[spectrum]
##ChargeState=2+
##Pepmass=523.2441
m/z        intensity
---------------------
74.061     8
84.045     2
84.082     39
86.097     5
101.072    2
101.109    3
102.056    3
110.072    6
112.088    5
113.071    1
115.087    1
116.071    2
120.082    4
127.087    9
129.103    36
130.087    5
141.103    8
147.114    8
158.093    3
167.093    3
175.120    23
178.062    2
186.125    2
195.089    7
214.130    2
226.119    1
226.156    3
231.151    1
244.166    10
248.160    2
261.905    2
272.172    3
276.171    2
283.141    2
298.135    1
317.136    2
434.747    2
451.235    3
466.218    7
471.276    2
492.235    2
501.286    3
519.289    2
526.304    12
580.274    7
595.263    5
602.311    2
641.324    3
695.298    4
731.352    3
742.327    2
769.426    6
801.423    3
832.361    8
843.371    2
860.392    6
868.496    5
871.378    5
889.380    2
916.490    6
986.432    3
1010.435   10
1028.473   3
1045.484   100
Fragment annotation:
175.120: y1 +R
451.235: y3 +FE
580.274: y4 +E
695.298: y5 +D
832.361: y6 +H
214.130: b1 +[Carbamidomethyl]-R
466.218: b3 +HD
595.263: b4 +E
298.135: b4^2
742.327: b5 +F
871.378: b6 +E
158.093: y1-NH3
1045.484: p
84.045: imm. E-H2O
102.056: imm. E
110.072: imm. H
112.088: imm. R-NH3
120.082: imm. F
Proposed peptide: [Carbamidomethyl]-RHDEFER - 75%; else another sequence or form - 25%

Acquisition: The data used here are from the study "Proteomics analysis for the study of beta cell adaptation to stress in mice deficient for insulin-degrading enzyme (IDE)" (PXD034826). Source species: Mus musculus. The sample: strain: NOD; material: pancreatic islets. Cleaved with trypsin. The data come from timsTOF. Fragments with a clear isotope pattern were recalculated as singly charged ions.